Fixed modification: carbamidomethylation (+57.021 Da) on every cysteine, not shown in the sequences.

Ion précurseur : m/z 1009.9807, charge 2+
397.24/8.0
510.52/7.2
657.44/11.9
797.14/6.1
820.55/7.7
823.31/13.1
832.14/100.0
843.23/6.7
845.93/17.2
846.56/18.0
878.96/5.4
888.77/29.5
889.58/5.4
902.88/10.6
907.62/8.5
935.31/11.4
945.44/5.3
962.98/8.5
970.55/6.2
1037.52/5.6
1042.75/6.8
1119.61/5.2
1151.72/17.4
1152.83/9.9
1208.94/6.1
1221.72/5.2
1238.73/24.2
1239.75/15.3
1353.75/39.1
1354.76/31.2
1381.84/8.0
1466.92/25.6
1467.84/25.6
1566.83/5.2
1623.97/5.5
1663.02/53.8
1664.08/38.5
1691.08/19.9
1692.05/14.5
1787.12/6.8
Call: (fo)-NTLPVLDSDESYFLYSK
Probability: 0.60
Alternatives: NT(fo)LPVLDSDESYFLYSK (prob. 0.20)
The peaks do not settle the modification site.
Measured neutral mass: 2017.947 Da
Ions assigned (top candidate): 397.24 y3, 510.52 y4, 657.44 y5, 820.55 y6, 907.62 y7, 1151.72 y9, 1238.73 y10, 1353.75 y11, 1466.92 y12, 1663.02 y14, 832.14 y14^2, 888.77 y15^2, 1221.72 y10-17, 823.31 y14-18^2, 1152.83 y9 13C, 1239.75 y10 13C, 1354.76 y11 13C, 1467.84 y12 13C, 1664.08 y14 13C

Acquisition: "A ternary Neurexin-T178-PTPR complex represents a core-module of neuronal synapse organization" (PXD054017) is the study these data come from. Species listed for the study: Mus musculus and Rattus norvegicus. Sample conditions: material: brain membrane fraction; treatment: affinity purification with anti-NLGN3; method: Orbitrap Elite, CID top10. Digestion enzyme: trypsin. How were the ions fragmented? By CID. Low-resolution MS/MS; allow 0.5 m/z on fragment masses.